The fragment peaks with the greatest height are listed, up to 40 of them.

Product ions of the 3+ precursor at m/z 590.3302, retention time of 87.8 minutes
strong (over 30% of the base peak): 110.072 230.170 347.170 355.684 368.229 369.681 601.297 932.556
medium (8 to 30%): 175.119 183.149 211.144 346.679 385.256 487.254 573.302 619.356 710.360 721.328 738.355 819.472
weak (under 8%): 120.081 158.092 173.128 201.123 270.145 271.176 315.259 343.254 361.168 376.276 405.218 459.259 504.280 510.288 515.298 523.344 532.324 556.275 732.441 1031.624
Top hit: (tmt)-PC(cam)NHVLSLSFPIR, 99%
Calculated monoisotopic mass: 1767.9657 Da | Intensity explained: 76% | Bond coverage: 10 of 12 | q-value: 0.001 | Order not fixed by the main ion series: P1-C2, P11-I12
Marked peaks: 110.072 imm(H), 601.297 b3, 932.556 y8, 369.681 b4²⁺, 230.170 cleaved tag, 368.229 y3-NH3, 573.302 a3, 738.355 b4, 819.472 y7, 175.119 y1, 710.360 a4, 487.254 b2, 183.149 PI-CO internal, 619.356 y5, 211.144 PI internal, 385.256 y3, 721.328 b4-NH3, 120.081 imm(F), 201.123 LS internal, 532.324 y4, 732.441 y6, 459.259 a2, 1031.624 y9, 173.128 LS-CO internal, 361.168 b4-NH3²⁺, 515.298 y4-NH3, 271.176 y2-NH3, 158.092 y1-NH3

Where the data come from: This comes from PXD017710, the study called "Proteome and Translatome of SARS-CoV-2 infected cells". Organism(s): Homo sapiens. Sample conditions: run type: fraction series; material: cells; fraction: 8. Protease: trypsin. The fragmentation method was HCD, and the measurements were made on Q Exactive HF.